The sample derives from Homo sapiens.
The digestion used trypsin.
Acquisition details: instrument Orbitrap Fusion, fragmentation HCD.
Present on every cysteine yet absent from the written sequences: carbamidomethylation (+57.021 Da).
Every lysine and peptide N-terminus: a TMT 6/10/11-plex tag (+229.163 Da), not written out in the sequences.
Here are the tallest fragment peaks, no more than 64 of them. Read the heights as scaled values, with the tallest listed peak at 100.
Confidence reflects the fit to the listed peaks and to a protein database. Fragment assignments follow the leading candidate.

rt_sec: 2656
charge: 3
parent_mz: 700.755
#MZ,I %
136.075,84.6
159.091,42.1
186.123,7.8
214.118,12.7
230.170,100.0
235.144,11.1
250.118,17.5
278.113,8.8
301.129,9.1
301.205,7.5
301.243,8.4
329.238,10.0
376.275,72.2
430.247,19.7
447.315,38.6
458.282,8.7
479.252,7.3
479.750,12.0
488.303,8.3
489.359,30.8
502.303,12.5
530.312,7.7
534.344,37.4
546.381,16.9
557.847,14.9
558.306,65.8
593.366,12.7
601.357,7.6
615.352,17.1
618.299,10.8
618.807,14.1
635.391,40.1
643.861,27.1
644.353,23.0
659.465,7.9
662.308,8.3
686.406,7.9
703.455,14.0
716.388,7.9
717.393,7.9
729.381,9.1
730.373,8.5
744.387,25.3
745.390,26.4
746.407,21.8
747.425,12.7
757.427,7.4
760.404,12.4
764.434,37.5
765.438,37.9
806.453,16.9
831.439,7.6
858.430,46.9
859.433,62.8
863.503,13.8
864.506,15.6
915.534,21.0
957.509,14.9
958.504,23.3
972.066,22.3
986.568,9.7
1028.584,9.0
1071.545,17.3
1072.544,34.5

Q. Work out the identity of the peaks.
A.
| m/z | ion |
|---|---|
| 376.275 | y1 +K |
| 489.359 | y2 +I |
| 703.455 | y4 +VD |
| 915.534 | y6 +PD |
| 986.568 | y7 +A |
| 329.238 | b1 +V |
| 458.282 | b2 +E |
| 757.427 | b5 +GEI |
| 557.847 | b6++ +K |
| 593.366 | b7++ +A |
| 806.453 | b11++ |
| 301.243 | a1 |
| 230.170 | intact tag |

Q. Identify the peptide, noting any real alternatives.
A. VEGEIKAPDVDIK [confident, 99%]

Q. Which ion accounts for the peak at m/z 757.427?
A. Peak m/z 757.427 -> b5: the first 5 residues (VEGEI), charge 1+.

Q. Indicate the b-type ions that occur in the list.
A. b1, b2, b5, b6, b7 and b11.